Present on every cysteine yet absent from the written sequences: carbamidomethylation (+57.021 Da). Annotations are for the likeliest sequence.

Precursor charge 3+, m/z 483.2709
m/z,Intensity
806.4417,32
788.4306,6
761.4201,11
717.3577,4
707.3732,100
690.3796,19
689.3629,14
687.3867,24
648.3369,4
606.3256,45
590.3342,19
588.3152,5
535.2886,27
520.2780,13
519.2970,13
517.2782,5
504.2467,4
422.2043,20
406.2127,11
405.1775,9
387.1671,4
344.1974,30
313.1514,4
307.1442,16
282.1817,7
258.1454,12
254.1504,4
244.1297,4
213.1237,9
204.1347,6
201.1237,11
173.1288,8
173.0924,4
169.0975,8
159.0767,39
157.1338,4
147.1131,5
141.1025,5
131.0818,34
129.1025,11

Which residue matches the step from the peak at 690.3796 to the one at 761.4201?
The spacing comes out at 71.0405. That corresponds to alanine (A), residue mass 71.0371.

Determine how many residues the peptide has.
A total of 13 residues.

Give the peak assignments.
344.1974 -> y6++ | 687.3867 -> y6+ | 590.3342 -> y5+ | 690.3796 -> b6+ | 307.1442 -> y2+ | 520.2780 -> b4+ | 519.2970 -> y4+ | 761.4201 -> b7+ | 406.2127 -> y3+ | 129.1025 -> y1-H2O+ | 282.1817 -> int PAI | 147.1131 -> y1+ | 244.1297 -> b2+

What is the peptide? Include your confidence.
KDIYIGAPAIVCK
Conf.: 99%

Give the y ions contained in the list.
y1, y2, y3, y4, y5 and y6.

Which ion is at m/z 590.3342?
m/z 590.3342 is identified as y5+, representing the last 5 residues (AIVCK), charge 1+.